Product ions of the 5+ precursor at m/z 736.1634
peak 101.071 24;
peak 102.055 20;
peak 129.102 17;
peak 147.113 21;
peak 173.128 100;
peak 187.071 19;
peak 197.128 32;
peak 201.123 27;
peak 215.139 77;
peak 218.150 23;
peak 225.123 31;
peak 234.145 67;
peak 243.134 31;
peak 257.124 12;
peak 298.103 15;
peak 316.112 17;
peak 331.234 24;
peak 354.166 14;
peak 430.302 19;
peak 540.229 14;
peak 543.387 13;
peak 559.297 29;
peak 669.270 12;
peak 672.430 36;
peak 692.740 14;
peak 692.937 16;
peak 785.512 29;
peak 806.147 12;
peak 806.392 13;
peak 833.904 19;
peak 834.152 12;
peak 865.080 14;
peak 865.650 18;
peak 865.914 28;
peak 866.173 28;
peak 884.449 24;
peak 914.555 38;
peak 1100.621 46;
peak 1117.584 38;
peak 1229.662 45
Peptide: SLQQSWELLATHENHLNQDDTVPESSRVLDSK
Probability correct: 60%
Other contenders: other, probability 40%
Ions assigned: y1 = 147.113; y2 = 234.145; y10 = 1117.584; y10^2+ = 559.297; b2 = 201.123; y1-18 = 129.102; a2 = 173.128; immonium Q = 101.071; immonium E = 102.055
Apparently also in the isolation window: EIEGEEIEIVLAK (2+), giving y2 = 218.150; b2 = 243.134; y3 = 331.234; y4 = 430.302; y5 = 543.387; y6 = 672.430; y7 = 785.512; y8 = 914.555; y10 = 1100.621; y11 = 1229.662

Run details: Sample organism: Homo sapiens. Experimental condition: method: Q Exactive, LC-MS/MS. The proteins underwent trypsin digestion. Precursor fragmentation: HCD.